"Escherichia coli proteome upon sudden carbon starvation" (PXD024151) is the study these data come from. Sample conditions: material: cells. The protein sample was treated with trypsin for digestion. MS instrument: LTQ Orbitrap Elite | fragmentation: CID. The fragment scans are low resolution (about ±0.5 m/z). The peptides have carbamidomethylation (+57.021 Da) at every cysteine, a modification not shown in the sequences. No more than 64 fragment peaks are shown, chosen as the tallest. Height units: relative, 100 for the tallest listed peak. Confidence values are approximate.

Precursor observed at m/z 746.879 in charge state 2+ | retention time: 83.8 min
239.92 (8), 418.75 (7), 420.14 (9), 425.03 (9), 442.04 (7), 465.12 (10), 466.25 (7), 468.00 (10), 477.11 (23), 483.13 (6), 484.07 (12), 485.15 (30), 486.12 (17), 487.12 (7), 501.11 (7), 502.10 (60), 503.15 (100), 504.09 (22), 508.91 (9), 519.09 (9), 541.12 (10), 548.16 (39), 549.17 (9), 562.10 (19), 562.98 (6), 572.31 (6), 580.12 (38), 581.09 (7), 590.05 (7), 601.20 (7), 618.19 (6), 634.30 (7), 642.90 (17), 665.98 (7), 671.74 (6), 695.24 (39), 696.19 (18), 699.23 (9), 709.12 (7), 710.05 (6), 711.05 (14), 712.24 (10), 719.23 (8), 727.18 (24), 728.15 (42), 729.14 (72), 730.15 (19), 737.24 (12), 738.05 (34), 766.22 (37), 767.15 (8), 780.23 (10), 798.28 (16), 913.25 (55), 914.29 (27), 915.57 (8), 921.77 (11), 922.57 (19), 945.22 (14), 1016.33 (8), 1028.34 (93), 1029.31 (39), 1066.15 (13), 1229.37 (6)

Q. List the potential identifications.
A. (-17.03)-QPAGKDFAFAGSSVK
Estimated probability: 99%
Other candidates: n/a

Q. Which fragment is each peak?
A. 420.14 -> y4; 465.12 -> b5; 477.11 -> y5; 548.16 -> y6; 549.17 -> y6 iso1; 562.10 -> b6-H2O; 580.12 -> b6; 581.09 -> b6 iso1; 642.90 -> y13++; 695.24 -> y7; 696.19 -> y7 iso1; 699.23 -> a7; 709.12 -> b7-H2O; 727.18 -> b7; 738.05 -> precursor-H2O++; 766.22 -> y8; 767.15 -> y8 iso1; 780.23 -> b8-H2O; 798.28 -> b8; 913.25 -> y9; 914.29 -> y9 iso1; 945.22 -> b9; 1016.33 -> b10; 1028.34 -> y10; 1029.31 -> y10 iso1; 1229.37 -> b13-H2O